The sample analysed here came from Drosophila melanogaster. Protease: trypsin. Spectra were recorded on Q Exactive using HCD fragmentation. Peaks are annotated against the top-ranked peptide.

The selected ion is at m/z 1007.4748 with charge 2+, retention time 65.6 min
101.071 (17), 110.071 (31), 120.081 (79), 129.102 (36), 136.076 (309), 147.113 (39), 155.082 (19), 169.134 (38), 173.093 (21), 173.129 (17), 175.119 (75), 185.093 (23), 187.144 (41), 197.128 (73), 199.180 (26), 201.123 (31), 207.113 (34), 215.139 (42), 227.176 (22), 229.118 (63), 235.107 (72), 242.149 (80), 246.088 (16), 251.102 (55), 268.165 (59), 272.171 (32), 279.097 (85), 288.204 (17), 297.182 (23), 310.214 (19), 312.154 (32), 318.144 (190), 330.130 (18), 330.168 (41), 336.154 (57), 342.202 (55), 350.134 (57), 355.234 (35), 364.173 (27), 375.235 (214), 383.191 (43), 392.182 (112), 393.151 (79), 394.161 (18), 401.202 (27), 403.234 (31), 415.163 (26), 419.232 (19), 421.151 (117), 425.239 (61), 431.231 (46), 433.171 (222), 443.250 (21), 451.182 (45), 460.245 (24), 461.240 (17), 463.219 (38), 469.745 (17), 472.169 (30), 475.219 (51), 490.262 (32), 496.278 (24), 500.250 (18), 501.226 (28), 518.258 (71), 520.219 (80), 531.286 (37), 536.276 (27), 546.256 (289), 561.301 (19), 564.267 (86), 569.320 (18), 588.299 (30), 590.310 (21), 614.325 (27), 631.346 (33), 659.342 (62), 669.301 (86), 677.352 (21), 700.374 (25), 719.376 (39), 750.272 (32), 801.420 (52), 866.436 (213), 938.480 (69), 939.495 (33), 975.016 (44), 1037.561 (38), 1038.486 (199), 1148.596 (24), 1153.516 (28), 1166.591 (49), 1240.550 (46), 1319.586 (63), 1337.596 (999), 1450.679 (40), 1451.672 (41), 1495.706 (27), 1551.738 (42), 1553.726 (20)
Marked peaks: 175.119 y1+ +R; 288.204 y2+ +L; 375.235 y3+ +S; 490.262 y4+ +D; 561.301 y5+ +A; 866.436 y8+ +FGT; 1038.486 y10+ +GD; 1153.516 y11+ +D; 1240.550 y12+ +S; 1337.596 y13+ +P; 669.301 y13++; 1450.679 y14+ +I; 1551.738 y15+ +T; 229.118 b2+ +LD; 392.182 b3+ +Y; 463.219 b4+ +A; 564.267 b5+ +T; 677.352 b6+ +I; 1319.586 y13-H2O+; 546.256 b5-H2O+; 659.342 b6-H2O+; 201.123 a2+; 536.276 a5+; 155.082 int(AT-H2O); 173.093 int(AT); 185.093 int(PS); 187.144 int(TI-CO); 197.128 int(TI-H2O); 207.113 int(YA-CO); 215.139 int(TI); 235.107 int(YA); 251.102 int(DY-CO); 279.097 int(DY); 318.144 int(YAT-H2O); 336.154 int(YAT); 350.134 int(DYA); 451.182 int(DYAT); 472.169 int(PSDGD); 120.081 immonium F; 136.076 immonium Y; 1451.672 y14+ isotope
Proposed peptides:
* LDYATIPSDGDFGTADSLR	0.99
Formula: C87H132N22O33
Measured neutral mass: 2012.935 Da
Order not fixed by the main ion series: L1-D2, G10-D11, F12-T14